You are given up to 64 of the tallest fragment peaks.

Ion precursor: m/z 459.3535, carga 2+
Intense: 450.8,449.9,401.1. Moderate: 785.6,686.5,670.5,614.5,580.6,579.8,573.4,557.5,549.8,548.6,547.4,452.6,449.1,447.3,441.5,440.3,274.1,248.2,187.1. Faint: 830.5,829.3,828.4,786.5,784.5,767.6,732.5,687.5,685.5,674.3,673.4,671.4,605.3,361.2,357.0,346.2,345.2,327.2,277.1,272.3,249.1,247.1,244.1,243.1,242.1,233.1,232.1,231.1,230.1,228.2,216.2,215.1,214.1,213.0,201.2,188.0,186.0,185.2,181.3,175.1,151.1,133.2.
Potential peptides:
- K[Label:2H(4)]VLLVLPK[Label:2H(4)]	0.99
Formula: C45H76[2H]8N10O9
Explained intensity: 36%
Bonds covered: 6 of 7
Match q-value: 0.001
Order not shown by the fragments: L4-V5
Assignments: precursor-H2O²⁺ 449.9; y_6 686.5; y_7 785.6; b_6 670.5; y_2 248.2; b_4-H2O 440.3; b_5 557.5; y_5 573.4; y_3 361.2; b_2-NH3 215.1; y_6 M+1 687.5; b_6 M+1 671.4; y_1-H2O 133.2; y_7 M+1 786.5; b_3 345.2; b_3-H2O 327.2; y_1 151.1

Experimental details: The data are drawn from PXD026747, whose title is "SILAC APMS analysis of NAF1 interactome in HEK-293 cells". The analysed material came from Homo sapiens. Affinity purification of GFP-tagged H/ACA RNP proteins (NAF1, NHP2, GAR1) from inducible HEK293 cells with SILAC labelling against control cells without the tagged protein. The aim is to map the interactome and the assembly intermediates of box H/ACA RNPs. SILAC (light/medium/heavy) GFP-Trap IP, SDS-PAGE, ten gel slices, in-gel trypsin digestion, nanoLC on LTQ Orbitrap Elite, CID in ion trap. Experimental condition: strain: Flp-In T-REx 293; material: cells; time: 3 h induction. The protein sample was treated with trypsin for digestion. The mass spectrometer used for acquisition was LTQ Orbitrap Elite. Fragments were measured at unit resolution, so match them within 0.5 m/z.